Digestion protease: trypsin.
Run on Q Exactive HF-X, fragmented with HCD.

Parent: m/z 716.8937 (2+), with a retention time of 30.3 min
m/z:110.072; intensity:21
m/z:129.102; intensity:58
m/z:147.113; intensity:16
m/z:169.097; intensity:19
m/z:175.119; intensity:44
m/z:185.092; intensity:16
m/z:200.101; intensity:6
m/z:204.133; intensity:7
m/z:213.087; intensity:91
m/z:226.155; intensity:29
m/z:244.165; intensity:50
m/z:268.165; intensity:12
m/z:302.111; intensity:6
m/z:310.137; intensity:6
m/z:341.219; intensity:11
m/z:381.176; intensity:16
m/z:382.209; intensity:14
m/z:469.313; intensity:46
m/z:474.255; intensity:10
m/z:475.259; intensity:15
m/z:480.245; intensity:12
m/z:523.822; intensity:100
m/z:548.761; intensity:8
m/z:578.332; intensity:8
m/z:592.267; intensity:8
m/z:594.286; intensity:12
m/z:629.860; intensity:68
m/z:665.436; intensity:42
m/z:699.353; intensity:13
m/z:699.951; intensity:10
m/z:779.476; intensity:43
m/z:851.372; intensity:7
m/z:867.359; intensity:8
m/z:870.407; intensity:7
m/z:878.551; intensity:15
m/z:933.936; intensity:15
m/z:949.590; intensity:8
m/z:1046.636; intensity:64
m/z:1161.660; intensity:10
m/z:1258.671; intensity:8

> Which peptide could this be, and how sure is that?
SSPDPAVNPVPKPK - 0.99

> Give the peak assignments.
129.10 → y1-H2O
147.11 → y1
169.10 → int. PA
185.09 → int. SP
213.09 → int. PD
226.16 → y2-H2O
244.17 → y2
268.17 → int. PAV
381.18 → int. PDPA
382.21 → int. PAVN
469.31 → y4
480.25 → int. PDPAV
523.82 → y10²⁺
578.33 → int. PAVNPV
594.29 → int. PDPAVN
629.86 → y12²⁺
665.44 → y6
779.48 → y7
878.55 → y8
949.59 → y9
1046.64 → y10
1161.66 → y11